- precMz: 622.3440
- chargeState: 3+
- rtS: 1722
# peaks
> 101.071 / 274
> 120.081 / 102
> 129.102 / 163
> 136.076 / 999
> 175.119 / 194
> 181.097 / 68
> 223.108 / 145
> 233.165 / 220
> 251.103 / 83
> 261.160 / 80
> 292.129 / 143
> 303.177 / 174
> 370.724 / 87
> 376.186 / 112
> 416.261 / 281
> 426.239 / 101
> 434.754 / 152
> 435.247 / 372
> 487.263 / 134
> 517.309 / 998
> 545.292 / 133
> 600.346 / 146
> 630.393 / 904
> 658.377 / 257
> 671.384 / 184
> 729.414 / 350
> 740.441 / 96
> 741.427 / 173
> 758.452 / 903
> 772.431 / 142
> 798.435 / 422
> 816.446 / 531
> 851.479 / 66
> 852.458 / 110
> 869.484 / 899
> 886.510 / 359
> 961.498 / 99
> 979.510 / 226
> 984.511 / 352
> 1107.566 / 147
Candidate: KLDSTLASYQQLTLQR
Match probability: 99%
Could also be: none in contention
Formula: C81H137N23O27; Calculated monoisotopic mass: 1864.0054 Da; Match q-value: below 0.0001; Source protein: Cell division protein FtsA (Amuc_1101, B2UR42); Residues: 414-429; Residues the ladder does not order: K1-T5
Marked peaks: 101.071 imm Q, 136.076 imm Y, 175.119 y1, 223.108 internal SY-CO, 251.103 internal SY, 292.129 internal YQ, 303.177 y2, 370.724 y6-H2O^2+, 416.261 y3, 426.239 b4-H2O, 434.754 y7-H2O^2+, 435.247 y7-NH3^2+, 517.309 y4, 545.292 b5, 630.393 y5, 658.377 b6, 729.414 b7, 740.441 y6-H2O, 741.427 y6-NH3, 758.452 y6, 798.435 b8-H2O, 816.446 b8, 869.484 y7-NH3, 886.510 y7, 961.498 b9-H2O, 979.510 b9, 1107.566 b10
Probably mixed in: LFDPTAITNPR/2 at m/z 622.84, with 261.160 b2, 376.186 b3, 487.263 y4, 600.346 y5, 671.384 y6, 772.431 y7, 984.511 y9

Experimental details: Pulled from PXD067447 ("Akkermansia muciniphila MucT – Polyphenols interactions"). organism=Akkermansia muciniphila ATCC BAA-835. The sample: strain: MucT (ATCC BAA-835); material: cells; medium: basal medium; treatment: vehicle control; time: 12 h. Enzyme used for proteolysis: trypsin. MS2 spectra: HCD, acquired on Orbitrap Exploris 480.